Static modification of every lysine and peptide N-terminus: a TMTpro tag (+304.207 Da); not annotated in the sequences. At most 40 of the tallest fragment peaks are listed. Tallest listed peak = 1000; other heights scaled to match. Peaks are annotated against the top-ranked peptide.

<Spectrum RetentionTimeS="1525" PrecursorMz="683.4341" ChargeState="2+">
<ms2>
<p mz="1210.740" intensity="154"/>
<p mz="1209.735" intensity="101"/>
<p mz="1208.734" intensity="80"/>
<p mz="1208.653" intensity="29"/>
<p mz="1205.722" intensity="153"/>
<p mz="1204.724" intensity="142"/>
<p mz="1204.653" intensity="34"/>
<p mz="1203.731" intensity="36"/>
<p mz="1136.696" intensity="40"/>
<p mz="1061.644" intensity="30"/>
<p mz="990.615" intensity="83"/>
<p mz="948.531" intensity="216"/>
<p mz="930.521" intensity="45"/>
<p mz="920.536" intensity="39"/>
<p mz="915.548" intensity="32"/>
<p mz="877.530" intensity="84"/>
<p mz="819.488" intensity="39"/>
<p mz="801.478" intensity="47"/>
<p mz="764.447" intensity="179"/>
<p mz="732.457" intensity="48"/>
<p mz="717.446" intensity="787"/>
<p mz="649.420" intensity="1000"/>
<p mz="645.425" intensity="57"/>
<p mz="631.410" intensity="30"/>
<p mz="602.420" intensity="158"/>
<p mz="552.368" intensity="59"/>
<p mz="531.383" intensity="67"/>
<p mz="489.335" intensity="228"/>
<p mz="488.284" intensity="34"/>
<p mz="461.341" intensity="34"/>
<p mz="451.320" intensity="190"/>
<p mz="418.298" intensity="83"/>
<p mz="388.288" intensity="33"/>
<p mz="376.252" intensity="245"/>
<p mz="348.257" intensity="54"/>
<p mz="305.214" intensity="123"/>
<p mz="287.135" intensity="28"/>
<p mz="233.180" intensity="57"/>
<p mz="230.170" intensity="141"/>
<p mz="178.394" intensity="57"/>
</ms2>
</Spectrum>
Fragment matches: 451.320 is y1+; 552.368 is y2+; 649.420 is y3+; 764.447 is y4+; 877.530 is y5+; 990.615 is y6+; 376.252 is b1+; 489.335 is b2+; 602.420 is b3+; 717.446 is b4+; 915.548 is b6+; 631.410 is y3-H2O+; 348.257 is a1+; 461.341 is a2+; 305.214 is whole tag
First choice: ALLDPTK, 99%
Chemical formula: C50[13C]14H110N10[15N]4O17
Precursor mass error: +0.9 ppm
Bonds covered: 6 of 6
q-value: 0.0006
From protein: Nucleolar protein 13 (NOP13, P53883)
Protein positions: 24-30
Species: Saccharomyces cerevisiae

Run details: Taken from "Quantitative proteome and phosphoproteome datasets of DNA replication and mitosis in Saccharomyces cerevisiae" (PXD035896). The sample was obtained from Saccharomyces cerevisiae. The study profiles proteome and phosphoproteome changes during S-phase progression and mitotic arrest in budding yeast. Triplicate cultures were synchronized in G1 with alpha factor and released into fresh medium (harvested at 30 and 40 min, early and late S-phase) or into nocodazole (harvested at 90 min, mitotic arrest). Samples were multiplexed with TMT isobaric tags. Recorded for this sample: strain: W303; material: cells; genotype: wild type; medium: YEPD (yeast extract, peptone, glucose); method: TMT isobaric labelling. Enzyme: trypsin. The experiment used HCD for fragmentation.